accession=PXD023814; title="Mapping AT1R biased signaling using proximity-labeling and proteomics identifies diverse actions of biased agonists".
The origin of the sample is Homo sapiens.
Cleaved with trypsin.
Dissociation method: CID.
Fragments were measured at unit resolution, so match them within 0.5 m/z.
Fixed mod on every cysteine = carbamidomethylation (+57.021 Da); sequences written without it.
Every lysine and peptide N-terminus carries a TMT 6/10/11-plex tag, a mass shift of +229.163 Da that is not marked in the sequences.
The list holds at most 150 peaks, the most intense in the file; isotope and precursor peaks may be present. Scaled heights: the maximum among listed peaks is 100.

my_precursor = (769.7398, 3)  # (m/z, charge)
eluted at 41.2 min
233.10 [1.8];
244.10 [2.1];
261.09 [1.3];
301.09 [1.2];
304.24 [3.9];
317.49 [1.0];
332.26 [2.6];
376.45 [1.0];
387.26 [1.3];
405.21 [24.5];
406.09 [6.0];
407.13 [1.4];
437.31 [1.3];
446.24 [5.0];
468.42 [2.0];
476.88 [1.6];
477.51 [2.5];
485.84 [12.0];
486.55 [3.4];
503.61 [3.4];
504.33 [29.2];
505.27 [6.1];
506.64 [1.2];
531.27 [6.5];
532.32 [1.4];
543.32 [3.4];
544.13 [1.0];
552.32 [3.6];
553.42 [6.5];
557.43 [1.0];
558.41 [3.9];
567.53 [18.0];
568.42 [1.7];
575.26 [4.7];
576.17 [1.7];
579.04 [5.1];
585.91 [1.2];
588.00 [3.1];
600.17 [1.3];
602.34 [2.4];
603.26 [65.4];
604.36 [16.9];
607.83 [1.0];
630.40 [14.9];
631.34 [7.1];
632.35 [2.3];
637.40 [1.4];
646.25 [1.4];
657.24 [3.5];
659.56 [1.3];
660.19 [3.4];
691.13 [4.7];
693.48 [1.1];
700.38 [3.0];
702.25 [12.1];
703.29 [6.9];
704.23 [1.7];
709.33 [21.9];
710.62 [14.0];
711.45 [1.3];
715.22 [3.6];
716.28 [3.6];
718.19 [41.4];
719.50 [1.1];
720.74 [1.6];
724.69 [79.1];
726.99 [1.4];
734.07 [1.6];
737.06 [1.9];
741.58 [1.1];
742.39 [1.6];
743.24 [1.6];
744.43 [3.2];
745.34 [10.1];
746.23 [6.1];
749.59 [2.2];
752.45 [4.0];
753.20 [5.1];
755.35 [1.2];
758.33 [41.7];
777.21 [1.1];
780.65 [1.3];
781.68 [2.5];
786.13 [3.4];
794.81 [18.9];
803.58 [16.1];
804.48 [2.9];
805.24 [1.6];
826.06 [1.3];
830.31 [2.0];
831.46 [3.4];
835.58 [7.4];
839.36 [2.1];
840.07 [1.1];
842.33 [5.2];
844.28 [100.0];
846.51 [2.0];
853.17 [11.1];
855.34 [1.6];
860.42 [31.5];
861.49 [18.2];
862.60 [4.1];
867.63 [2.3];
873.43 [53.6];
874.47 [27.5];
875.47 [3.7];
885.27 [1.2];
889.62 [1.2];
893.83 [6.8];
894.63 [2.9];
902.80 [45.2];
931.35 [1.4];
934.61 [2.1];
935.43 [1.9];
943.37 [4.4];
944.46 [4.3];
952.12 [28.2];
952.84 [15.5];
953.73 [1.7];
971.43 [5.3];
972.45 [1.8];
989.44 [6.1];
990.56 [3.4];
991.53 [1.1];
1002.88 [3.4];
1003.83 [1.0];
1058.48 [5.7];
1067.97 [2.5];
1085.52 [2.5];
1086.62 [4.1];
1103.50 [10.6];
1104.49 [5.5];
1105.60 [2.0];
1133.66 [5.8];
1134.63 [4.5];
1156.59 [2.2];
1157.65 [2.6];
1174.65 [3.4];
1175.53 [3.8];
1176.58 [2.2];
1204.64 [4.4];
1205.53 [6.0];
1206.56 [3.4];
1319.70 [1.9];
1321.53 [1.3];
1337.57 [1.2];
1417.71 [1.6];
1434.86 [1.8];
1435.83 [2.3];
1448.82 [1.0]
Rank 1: STLVDQPYANEGTVVVTER, probability 99%
Modified residues: only the fixed ones; Monoisotopic mass: 2306.1957 Da; Share of listed intensity explained: 62%; Species: Homo sapiens; Cleavage: one end was not made by the enzyme; Stretches of unproven order: S1-L3, G12-T13, E18-R19
Peak annotations: 304.24: y2 | 405.21: y3 | 406.09: y3 13C | 485.84: b7 2+ | 504.33: y4 | 505.27: y4 13C | 531.27: b3 | 532.32: b3 13C | 552.32: y10 2+ | 567.53: b8 2+ | 603.26: y5 | 604.36: y5 13C | 630.40: b4 | 631.34: b4 13C | 702.25: y6 | 703.29: y6 13C | 709.33: y13-NH3 2+ or y13-H2O 2+ | 718.19: y13 2+ | 724.69: b11 2+ | 745.34: b5 | 746.23: b5 13C | 794.81: b13-H2O 2+ or b13-NH3 2+ | 803.58: b13 2+ | 839.36: y15 2+ | 853.17: b14 2+ | 860.42: y8 | 861.49: y8 13C | 873.43: b6 | 874.47: b6 13C | 902.80: b15 2+ | 952.12: b16 2+ | 971.43: y9-H2O | 972.45: y9-H2O 13C | 989.44: y9 | 990.56: y9 13C | 1085.52: y10-H2O | 1103.50: y10 | 1104.49: y10 13C | 1133.66: b8 | 1134.63: b8 13C | 1156.59: y11-H2O | 1174.65: y11 | 1204.64: b9